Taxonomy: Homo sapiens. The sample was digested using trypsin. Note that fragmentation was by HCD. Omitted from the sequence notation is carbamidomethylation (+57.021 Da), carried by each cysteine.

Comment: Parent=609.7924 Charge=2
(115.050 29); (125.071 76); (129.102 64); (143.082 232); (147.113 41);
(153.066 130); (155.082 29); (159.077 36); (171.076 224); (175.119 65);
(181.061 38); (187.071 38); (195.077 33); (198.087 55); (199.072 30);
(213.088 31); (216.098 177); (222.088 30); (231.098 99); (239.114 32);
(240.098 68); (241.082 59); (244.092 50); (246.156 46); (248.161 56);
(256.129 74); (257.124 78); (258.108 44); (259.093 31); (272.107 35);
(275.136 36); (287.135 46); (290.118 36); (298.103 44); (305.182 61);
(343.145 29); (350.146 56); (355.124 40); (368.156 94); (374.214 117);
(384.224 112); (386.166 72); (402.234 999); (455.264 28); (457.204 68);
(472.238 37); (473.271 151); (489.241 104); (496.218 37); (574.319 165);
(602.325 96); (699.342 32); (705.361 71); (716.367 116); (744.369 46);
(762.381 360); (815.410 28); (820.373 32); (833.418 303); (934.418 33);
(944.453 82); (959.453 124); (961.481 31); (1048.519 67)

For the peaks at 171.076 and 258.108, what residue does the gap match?
That is a gap of 87.032, so it matches serine (S) (residue mass 87.032).

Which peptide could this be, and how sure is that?
  [+42.0106]-GASQAGMTAPGTK: 99%

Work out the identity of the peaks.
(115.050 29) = ?; (125.071 76) = ?; (129.102 64) = y1-H2O; (143.082 232) = a2; (147.113 41) = y1;
(153.066 130) = b2-H2O; (155.082 29) = internal-PG; (159.077 36) = internal-AS; (171.076 224) = b2; (175.119 65) = ?;
(181.061 38) = ?; (187.071 38) = ?; (195.077 33) = ?; (198.087 55) = internal-SQ-H2O; (199.072 30) = ?;
(213.088 31) = ?; (216.098 177) = internal-SQ; (222.088 30) = ?; (231.098 99) = ?; (239.114 32) = ?;
(240.098 68) = b3-H2O; (241.082 59) = ?; (244.092 50) = ?; (246.156 46) = ?; (248.161 56) = y2;
(256.129 74) = internal-PGT; (257.124 78) = internal-QAG; (258.108 44) = b3; (259.093 31) = ?; (272.107 35) = internal-GMT-H2O;
(275.136 36) = ?; (287.135 46) = internal-ASQ; (290.118 36) = internal-GMT; (298.103 44) = ?; (305.182 61) = y3;
(343.145 29) = ?; (350.146 56) = ?; (355.124 40) = ?; (368.156 94) = b4-H2O; (374.214 117) = ?;
(384.224 112) = y4-H2O; (386.166 72) = b4; (402.234 999) = y4; (455.264 28) = y5-H2O; (457.204 68) = b5;
(472.238 37) = y10-H2O²⁺; (473.271 151) = y5; (489.241 104) = ?; (496.218 37) = b6-H2O; (574.319 165) = y6;
(602.325 96) = ?; (699.342 32) = ?; (705.361 71) = y7; (716.367 116) = ?; (744.369 46) = y8-H2O;
(762.381 360) = y8; (815.410 28) = y9-H2O; (820.373 32) = ?; (833.418 303) = y9; (934.418 33) = ?;
(944.453 82) = y10-NH3; (959.453 124) = ?; (961.481 31) = y10; (1048.519 67) = ?

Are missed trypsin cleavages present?
None were missed.

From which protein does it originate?
Calponin-1 (CNN1, P51911), residues 213 to 225.

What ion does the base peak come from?
The peak at m/z 402.234 is assigned to y4, which represents the last 4 residues (PGTK), charge 1+.